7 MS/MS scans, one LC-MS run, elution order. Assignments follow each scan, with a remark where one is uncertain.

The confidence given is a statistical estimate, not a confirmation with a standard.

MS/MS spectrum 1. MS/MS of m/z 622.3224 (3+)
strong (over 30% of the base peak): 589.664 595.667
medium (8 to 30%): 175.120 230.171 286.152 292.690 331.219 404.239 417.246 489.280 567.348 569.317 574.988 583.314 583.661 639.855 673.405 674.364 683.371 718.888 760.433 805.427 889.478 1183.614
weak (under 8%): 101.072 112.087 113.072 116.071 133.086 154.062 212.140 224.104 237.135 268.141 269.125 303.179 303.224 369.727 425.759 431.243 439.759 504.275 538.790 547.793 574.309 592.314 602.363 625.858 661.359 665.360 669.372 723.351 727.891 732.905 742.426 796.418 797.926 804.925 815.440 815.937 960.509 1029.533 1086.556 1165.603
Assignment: (+229.16)-TPRPGS(+79.97)AESALSVQR (firm)
Explained peaks: 175.12 is y1, 303.18 is y2, 489.28 is y4, 602.36 is y5, 673.41 is y6, 760.43 is y7, 889.48 is y8, 960.51 is y9, 331.22 is b1, 292.69 is b3²⁺, 369.73 is b5²⁺, 286.15 is y2-NH3, 742.43 is y7-H2O, 1029.53 is y10-H3PO4, 1086.56 is y11-H3PO4, 1183.61 is y12-H3PO4, 592.31 is y12-H3PO4²⁺, 718.89 is y14-H3PO4²⁺, 567.35 is b3-NH3, 404.24 is b6-H3PO4²⁺, 439.76 is b7-H3PO4²⁺, 504.28 is b8-H3PO4²⁺, 547.79 is b9-H3PO4²⁺, 583.31 is b10-H3PO4²⁺, 639.86 is b11-H3PO4²⁺, 683.37 is b12-H3PO4²⁺, 723.35 is b12-H2O²⁺, 732.91 is b13-H3PO4²⁺, 303.22 is a1, 589.66 is prec-H3PO4³⁺, 101.07 is immonium Q, 112.09 is immonium R-NH3, 230.17 is cleaved tag

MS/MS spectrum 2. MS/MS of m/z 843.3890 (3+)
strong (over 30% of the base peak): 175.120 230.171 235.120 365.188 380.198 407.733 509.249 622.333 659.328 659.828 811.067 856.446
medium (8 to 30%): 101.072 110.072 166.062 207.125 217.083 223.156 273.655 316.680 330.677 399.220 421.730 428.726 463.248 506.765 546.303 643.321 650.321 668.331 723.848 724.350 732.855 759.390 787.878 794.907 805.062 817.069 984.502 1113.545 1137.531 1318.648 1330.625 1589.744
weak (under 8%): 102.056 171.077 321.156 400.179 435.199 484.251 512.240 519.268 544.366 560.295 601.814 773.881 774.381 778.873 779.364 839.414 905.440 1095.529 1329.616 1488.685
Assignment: (+229.16)-C(+57.02)RNS(+79.97)ITSATDEQPHIGNYR (firm)
Explained peaks: 175.12 is y1, 509.25 is y4, 622.33 is y5, 759.39 is y6, 380.20 is y6²⁺, 856.45 is y7, 428.73 is y7²⁺, 984.50 is y8, 1113.55 is y9, 1329.62 is y11, 546.30 is b2, 273.66 is b2²⁺, 330.68 is b3²⁺, 321.16 is y2-NH3, 435.20 is y3-NH3, 839.41 is y7-NH3, 1095.53 is y9-H2O, 643.32 is b3-NH3, 365.19 is b4-H3PO4²⁺, 421.73 is b5-H3PO4²⁺, 512.24 is b6-H2O²⁺, 601.81 is b9-H3PO4²⁺, 659.33 is b10-H3PO4²⁺, 723.85 is b11-H3PO4²⁺, 787.88 is b12-H3PO4²⁺, 207.13 is int PH-CO, 217.08 is int TD, 235.12 is int PH, 519.27 is int PHIGN, 101.07 is immonium Q, 102.06 is immonium E, 110.07 is immonium H, 230.17 is cleaved tag, 659.83 is b10-H3PO4²⁺ 13C, 724.35 is b11-H3PO4²⁺ 13C

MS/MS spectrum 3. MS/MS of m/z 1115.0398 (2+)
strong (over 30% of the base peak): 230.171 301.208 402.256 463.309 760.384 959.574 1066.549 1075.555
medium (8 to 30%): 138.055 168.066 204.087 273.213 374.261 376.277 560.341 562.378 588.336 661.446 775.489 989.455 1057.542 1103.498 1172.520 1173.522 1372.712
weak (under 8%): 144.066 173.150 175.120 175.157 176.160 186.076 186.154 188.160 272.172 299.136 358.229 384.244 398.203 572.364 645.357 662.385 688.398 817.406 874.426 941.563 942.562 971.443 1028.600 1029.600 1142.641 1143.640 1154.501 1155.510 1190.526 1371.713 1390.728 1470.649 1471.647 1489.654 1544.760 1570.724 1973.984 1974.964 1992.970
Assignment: (+229.16)-ATWGDGGDNS(+79.97)PSNVVSK(+229.16) (good); (+229.16)-ATWGDGGDNSPS(+79.97)NVVSK(+229.16) (speculative)
The peaks do not settle the modification site.
Explained peaks (best match): 376.28 is y1, 463.31 is y2, 562.38 is y3, 661.45 is y4, 775.49 is y5, 959.57 is y7, 301.21 is b1, 402.26 is b2, 588.34 is b3, 645.36 is b4, 760.38 is b5, 817.41 is b6, 874.43 is b7, 989.46 is b8, 1103.50 is b9, 941.56 is y7-H2O, 1028.60 is y8-H3PO4, 1142.64 is y9-H3PO4, 1371.71 is y12-H3PO4, 384.24 is b2-H2O, 971.44 is b8-H2O, 1172.52 is b10-H3PO4, 1470.65 is b13-H3PO4, 273.21 is a1, 374.26 is a2, 560.34 is a3, 299.14 is int PSN, 398.20 is int PSNV, 230.17 is cleaved tag, 942.56 is y7-H2O 13C, 1029.60 is y8-H3PO4 13C, 1173.52 is b10-H3PO4 13C, 1471.65 is b13-H3PO4 13C

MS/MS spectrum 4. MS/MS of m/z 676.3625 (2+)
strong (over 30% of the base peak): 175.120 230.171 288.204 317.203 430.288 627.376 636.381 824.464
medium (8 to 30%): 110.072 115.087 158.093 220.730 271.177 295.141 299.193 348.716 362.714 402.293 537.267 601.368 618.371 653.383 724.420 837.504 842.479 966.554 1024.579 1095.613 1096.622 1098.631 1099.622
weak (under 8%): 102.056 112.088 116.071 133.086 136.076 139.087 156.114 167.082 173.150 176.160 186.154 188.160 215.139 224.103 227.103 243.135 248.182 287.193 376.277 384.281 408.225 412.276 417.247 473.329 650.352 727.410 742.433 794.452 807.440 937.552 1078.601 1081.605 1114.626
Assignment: (+229.16)-SLPGS(+79.97)ALELR (firm)
Explained peaks: 175.12 is y1, 288.20 is y2, 417.25 is y3, 601.37 is y5, 317.20 is b1, 430.29 is b2, 158.09 is y1-NH3, 271.18 is y2-NH3, 727.41 is y7-H3PO4, 824.46 is y8-H3PO4, 937.55 is y9-H3PO4, 412.28 is b2-H2O, 653.38 is b5-H3PO4, 724.42 is b6-H3PO4, 837.50 is b7-H3PO4, 966.55 is b8-H3PO4, 402.29 is a2, 627.38 is prec-H3PO4²⁺, 215.14 is int LE-CO, 243.14 is int LE, 102.06 is immonium E, 112.09 is immonium R-NH3, 230.17 is cleaved tag

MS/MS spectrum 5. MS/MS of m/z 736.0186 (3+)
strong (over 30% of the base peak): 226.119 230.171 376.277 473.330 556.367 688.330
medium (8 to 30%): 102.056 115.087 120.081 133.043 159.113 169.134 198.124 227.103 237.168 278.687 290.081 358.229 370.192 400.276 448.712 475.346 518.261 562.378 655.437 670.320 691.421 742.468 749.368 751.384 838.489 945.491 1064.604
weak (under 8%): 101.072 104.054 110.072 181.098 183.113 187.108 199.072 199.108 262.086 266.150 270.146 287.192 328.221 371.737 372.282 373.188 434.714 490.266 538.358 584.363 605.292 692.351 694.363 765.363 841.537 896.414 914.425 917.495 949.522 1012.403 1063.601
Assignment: (+229.16)-GAC(+57.02)ST(+79.97)PEMPQFESVK(+229.16) (firm)
Explained peaks: 376.28 is y1, 475.35 is y2, 562.38 is y3, 691.42 is y4, 838.49 is y5, 1063.60 is y7, 287.19 is b1, 358.23 is b2, 518.26 is b3, 605.29 is b4, 1012.40 is b7, 949.52 is y6-NH3, 688.33 is b5-H3PO4, 914.43 is b7-H3PO4, 490.27 is a3, 373.19 is int PQF, 101.07 is immonium Q, 102.06 is immonium E, 104.05 is immonium M, 120.08 is immonium F, 133.04 is immonium C(cam), 230.17 is cleaved tag, 1064.60 is y7 13C

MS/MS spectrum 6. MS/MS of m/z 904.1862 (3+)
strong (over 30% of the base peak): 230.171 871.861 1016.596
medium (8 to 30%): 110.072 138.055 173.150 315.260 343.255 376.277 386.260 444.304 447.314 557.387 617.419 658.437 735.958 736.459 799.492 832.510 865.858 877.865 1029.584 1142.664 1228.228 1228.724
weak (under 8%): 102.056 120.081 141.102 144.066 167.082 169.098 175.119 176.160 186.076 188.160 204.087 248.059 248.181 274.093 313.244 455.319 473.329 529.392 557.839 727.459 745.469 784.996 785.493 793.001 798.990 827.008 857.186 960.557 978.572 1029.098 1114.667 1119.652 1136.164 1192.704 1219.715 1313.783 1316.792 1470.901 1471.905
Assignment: (+229.16)-LTLTSSQS(+79.97)LPK(+229.16)PSSQGLAK(+229.16) (fair); (+229.16)-LTLTS(+79.97)SQSLPK(+229.16)PSSQGLAK(+229.16) (speculative)
The peaks do not settle the modification site.
Explained peaks (best match): 376.28 is y1, 447.31 is y2, 617.42 is y4, 1016.60 is y8, 1470.90 is y10, 735.96 is y10²⁺, 343.26 is b1, 444.30 is b2, 557.39 is b3, 658.44 is b4, 745.47 is b5, 832.51 is b6, 960.56 is b7, 827.01 is y12-H3PO4²⁺, 727.46 is b5-H2O, 1029.58 is b8-H3PO4, 1142.66 is b9-H3PO4, 798.99 is b11-H3PO4²⁺, 315.26 is a1, 529.39 is a3, 230.17 is cleaved tag, 736.46 is y10²⁺ 13C, 1471.91 is y10 13C

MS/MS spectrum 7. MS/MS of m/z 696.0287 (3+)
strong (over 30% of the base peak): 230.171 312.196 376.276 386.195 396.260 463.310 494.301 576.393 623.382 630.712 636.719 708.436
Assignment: (+229.16)-GK(+229.16)FYS(+79.97)C(+57.02)NDLSK(+229.16) (tentative); (+229.16)-GK(+229.16)FY(+79.97)SC(+57.02)NDLSK(+229.16) (tentative)
The peaks do not settle the modification site.
Explained peaks (best match): 376.28 is y1, 463.31 is y2, 576.39 is y3, 396.26 is b3²⁺, 230.17 is cleaved tag

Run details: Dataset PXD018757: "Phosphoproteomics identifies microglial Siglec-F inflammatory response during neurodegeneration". In terms of species, the sample is from Mus musculus. Sample conditions: method: TMT labelled, phosphopeptide enrichment, LC-MS/MS. Proteolysis was carried out with trypsin. Fragmented by HCD.